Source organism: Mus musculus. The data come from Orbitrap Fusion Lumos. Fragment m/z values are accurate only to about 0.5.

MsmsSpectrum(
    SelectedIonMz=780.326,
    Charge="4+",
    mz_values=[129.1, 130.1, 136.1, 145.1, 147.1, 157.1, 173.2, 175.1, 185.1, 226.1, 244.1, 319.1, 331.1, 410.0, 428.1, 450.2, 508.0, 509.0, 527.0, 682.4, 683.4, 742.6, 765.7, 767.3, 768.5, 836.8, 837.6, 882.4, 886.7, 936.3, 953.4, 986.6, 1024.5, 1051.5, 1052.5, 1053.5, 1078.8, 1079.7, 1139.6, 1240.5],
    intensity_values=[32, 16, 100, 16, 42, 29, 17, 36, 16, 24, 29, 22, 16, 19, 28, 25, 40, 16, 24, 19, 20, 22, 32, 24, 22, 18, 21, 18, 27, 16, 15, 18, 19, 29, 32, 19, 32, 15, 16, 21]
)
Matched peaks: -
Peptide call: no reliable match
Precursor neutral mass: 3117.275 Da